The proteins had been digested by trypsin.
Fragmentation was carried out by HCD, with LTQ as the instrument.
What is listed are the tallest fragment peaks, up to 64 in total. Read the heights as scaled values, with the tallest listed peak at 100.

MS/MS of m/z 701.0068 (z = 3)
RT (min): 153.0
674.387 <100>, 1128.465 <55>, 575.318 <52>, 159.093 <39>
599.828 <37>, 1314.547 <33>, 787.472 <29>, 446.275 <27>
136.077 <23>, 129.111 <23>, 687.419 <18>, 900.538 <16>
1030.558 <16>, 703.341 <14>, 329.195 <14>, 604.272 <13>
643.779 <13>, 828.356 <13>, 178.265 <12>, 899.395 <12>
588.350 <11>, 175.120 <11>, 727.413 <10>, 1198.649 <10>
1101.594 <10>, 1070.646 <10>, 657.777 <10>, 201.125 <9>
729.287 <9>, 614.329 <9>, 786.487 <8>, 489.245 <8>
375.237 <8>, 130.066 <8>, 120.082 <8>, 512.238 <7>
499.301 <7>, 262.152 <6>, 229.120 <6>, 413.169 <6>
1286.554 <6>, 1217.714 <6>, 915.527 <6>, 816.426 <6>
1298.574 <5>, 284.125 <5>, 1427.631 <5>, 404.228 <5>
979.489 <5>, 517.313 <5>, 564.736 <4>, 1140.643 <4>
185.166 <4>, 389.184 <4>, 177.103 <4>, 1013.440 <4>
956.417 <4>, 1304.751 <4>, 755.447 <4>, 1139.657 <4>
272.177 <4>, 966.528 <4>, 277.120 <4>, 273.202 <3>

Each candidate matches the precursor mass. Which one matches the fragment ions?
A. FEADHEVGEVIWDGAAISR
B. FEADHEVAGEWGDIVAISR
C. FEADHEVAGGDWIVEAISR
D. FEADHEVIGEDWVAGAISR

The answer is C. Totals of matched b and y ions: 8 for A, 9 for B, 18 for C and 7 for D.

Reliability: secure, 99%
What each peak is:
175.120 y1
262.152 y2
375.237 y3
446.275 y4
575.318 y5
674.387 y6
787.472 y7
277.120 b2
729.287 b6
828.356 b7
899.395 b8
956.417 b9
1013.440 b10
1128.465 b11
564.736 b11(2+)
1314.547 b12
657.777 b12(2+)
1427.631 b13
1286.554 a12
201.125 internal IS
229.120 internal EV
120.082 immonium F
159.093 immonium W
Probably mixed in: GFPADEVVALASAR (2+, m/z 701.87): y4 404.228, y5 517.313, y6 588.350, y7 687.419, y8 786.487, y9 915.527, y10 1030.558, y11 1101.594, y12 1198.649